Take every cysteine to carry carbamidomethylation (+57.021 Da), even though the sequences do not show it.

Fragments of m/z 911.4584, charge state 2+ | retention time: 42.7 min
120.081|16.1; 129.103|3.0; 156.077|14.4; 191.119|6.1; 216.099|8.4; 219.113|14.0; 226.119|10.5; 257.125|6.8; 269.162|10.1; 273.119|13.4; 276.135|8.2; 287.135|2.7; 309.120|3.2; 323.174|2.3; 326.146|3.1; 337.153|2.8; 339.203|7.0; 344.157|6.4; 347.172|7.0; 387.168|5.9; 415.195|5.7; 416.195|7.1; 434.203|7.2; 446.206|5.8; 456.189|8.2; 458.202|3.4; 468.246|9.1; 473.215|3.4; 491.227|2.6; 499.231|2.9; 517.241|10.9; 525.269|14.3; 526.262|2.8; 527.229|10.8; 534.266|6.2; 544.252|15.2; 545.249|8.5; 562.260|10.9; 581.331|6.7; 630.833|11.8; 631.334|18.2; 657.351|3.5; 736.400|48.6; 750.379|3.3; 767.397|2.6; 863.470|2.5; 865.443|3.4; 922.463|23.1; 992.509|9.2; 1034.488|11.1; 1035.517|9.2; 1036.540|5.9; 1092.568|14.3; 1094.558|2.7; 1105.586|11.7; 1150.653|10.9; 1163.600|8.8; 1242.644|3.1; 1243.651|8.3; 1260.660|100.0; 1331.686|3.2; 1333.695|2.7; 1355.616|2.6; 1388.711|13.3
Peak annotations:
Imm-F: 120.081
y1: 156.077
a2: 191.119
internal SQ: 216.099
b2: 219.113
internal PQ: 226.119
internal QGA: 257.125
y2: 269.162
internal SQG: 273.119
internal ASQ: 287.135
internal PQL: 339.203
internal ASQG: 344.157
b4-18: 416.195
b4: 434.203
internal EPQL: 468.246
b5-18: 473.215
b5: 491.227
internal PAGLGE: 525.269
a6: 534.266
b6-18: 544.252
b6: 562.260
internal PQLEL: 581.331
y12(2+): 630.833
y12(2+) 13C: 631.334
y13-18(2+): 657.351
y6: 736.400
y15-17(2+): 750.379
y7: 865.443
y8: 922.463
y10: 1092.568
y11: 1163.600
y12-18: 1242.644
y12: 1260.660
y13: 1331.686
y14: 1388.711
Rank 1: FASQGAPAGLGEPQLELH, probability 0.98
PTMs: none
Formula: C81H124N22O26
Calculated monoisotopic mass: 1820.9057 Da
Bonds covered: 11 of 17
Stretches of unproven order: F1-A2, S3-Q4, G9-L10, P13-E16

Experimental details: Sample origin: Homo sapiens. Frag. method: HCD.